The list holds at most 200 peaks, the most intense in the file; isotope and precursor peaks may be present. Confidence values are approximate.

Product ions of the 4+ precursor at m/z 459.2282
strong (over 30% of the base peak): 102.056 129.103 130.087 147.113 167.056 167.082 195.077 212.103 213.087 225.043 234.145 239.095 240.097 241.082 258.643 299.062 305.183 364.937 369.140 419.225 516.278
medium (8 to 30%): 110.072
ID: QEEAPGHRPTTNPNASK
Confidence: highly likely
Next best: none found
PTMs: none
Formula: C75H120N26O28
Monoisotopic mass: 1832.8765 Da
Bond coverage: 5 of 16
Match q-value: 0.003
Protein: Cysteine and glycine-rich protein 1 (CSRP1, A0A9L0SM87)
Residues: 119-135
Precursor neutral mass: 1832.884 Da
Peak assignments:
- y1, 147.113
- y2, 234.145
- y3, 305.183
- y4, 419.225
- y5, 516.278
- y5^2+, 258.643
- y1-H2O, 129.103
- y1-NH3, 130.087
- b2-NH3, 241.082
- b3-H2O, 369.140
- int NP, 212.103
- immonium E, 102.056
- immonium H, 110.072

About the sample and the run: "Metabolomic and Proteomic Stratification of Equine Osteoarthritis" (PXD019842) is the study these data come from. Taxonomy: Equus caballus. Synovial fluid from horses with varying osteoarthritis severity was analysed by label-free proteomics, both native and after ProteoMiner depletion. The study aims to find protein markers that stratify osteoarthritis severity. Experimental condition: material: synovial fluid; extract: native (no depletion). Proteolysis was carried out with trypsin. Source instrument: Q Exactive.